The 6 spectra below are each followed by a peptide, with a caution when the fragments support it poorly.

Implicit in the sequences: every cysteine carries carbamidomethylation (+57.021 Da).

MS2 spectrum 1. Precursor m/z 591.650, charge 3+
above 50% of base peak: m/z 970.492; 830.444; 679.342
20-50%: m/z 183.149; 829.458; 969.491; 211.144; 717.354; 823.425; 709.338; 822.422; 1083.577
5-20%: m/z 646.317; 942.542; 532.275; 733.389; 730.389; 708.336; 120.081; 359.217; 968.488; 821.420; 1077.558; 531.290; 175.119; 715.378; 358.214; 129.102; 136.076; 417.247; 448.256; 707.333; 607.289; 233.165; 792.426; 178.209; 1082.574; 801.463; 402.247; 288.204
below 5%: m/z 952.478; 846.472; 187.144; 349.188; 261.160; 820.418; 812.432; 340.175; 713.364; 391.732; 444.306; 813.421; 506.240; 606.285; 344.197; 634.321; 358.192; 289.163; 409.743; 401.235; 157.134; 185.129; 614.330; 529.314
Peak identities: 120.08: immonium F | 175.12: y1 | 289.16: y2 | 344.20: PVF internal | 402.25: y3 | 529.31: b5 | 531.29: y4 | 646.32: y5 | 713.36: b7-NH3 | 717.35: y6 | 730.39: b7 | 801.46: a8 | 812.43: b8-NH3 | 829.46: b8 | 830.44: y7 | 942.54: b9
Best candidate: KGPVFSNVILADEINR selected as M+1 90%
Formula: C79H130N22O24; Calculated monoisotopic mass: 1770.9628 Da

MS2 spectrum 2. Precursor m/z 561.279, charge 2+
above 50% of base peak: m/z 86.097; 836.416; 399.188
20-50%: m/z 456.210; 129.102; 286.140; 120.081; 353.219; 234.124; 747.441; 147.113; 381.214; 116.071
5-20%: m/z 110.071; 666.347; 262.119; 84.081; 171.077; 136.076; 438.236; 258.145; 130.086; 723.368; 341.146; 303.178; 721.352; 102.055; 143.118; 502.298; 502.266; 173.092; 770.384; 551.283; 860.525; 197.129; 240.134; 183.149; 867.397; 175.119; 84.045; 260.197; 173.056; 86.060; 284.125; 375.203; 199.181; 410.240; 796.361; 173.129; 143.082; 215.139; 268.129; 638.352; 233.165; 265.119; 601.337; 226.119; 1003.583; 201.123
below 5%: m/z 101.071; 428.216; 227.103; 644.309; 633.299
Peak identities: none made
Best candidate: not identified

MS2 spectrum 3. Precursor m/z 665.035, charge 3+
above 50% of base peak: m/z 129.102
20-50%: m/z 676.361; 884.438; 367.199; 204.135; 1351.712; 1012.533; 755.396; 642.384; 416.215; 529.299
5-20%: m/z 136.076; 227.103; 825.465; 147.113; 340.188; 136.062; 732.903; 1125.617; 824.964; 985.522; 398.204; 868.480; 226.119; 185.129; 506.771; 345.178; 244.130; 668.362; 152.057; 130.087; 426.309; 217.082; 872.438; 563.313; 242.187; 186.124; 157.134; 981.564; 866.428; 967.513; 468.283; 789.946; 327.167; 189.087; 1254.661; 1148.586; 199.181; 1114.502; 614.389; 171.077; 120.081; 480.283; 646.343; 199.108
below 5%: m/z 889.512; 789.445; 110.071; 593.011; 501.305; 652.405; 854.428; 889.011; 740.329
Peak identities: none made
Best candidate: unknown

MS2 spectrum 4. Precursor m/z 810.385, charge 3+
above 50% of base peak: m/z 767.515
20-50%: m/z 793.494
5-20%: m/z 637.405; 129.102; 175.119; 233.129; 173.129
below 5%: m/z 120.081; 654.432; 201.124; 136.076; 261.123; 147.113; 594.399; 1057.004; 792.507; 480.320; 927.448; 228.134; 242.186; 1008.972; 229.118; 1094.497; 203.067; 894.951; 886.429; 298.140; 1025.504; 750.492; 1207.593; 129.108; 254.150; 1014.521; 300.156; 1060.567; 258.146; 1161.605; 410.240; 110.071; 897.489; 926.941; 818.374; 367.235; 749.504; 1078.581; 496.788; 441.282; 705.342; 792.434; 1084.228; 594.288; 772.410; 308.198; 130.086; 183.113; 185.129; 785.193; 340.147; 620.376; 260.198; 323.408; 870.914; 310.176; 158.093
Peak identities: none made
Best candidate: unknown

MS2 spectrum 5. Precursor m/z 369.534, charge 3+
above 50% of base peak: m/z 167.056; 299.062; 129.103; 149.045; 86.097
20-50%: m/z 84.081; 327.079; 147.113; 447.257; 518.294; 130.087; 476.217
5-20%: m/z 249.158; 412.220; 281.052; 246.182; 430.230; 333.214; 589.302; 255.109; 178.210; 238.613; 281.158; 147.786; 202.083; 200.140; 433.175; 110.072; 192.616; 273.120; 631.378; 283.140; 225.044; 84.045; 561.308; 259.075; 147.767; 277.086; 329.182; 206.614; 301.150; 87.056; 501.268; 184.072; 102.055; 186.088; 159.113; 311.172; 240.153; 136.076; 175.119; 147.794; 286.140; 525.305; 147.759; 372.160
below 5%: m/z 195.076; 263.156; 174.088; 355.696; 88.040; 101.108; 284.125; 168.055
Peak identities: 84.05: immonium E-H2O | 84.08: immonium K-NH3 | 86.10: immonium L/I | 87.06: immonium N | 101.11: immonium K | 102.06: immonium E | 129.10: y1-H2O | 130.09: y1-NH3 | 147.11: y1 | 200.14: b2 | 238.61: b4++ | 246.18: y2 | 255.11: ANS-H2O internal | 273.12: ANS internal | 283.14: NSV-H2O internal | 301.15: NSV internal | 311.17: b3-H2O | 329.18: b3 | 333.21: y3 | 412.22: b4-CH4SO | 430.23: y4-NH3 | 447.26: y4 | 476.22: b4 | 501.27: y5-NH3 | 518.29: y5 | 525.31: b5-CH4SO | 561.31: a5 | 589.30: b5 | 631.38: y6
Best candidate: AKEM[Oxidation]LANSVK 99%
Formula: C46H83N13O16S; Calculated monoisotopic mass: 1105.5801 Da; Protein match: Outer surface protein C (ospC, Q44977); Organism: Borreliella burgdorferi

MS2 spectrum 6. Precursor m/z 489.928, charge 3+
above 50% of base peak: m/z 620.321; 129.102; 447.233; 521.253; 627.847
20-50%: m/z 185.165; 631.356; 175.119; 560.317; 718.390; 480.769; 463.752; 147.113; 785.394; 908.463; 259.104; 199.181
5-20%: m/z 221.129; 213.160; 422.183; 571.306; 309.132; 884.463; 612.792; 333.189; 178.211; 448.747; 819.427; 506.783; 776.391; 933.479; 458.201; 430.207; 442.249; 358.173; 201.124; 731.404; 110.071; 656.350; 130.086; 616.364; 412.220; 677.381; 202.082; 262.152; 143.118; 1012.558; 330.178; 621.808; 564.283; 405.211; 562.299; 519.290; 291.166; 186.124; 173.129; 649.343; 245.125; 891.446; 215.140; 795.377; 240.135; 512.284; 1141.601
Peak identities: none made
Best candidate: no confident match

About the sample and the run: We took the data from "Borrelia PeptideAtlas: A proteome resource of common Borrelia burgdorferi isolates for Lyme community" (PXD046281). Source organism: Borreliella burgdorferi.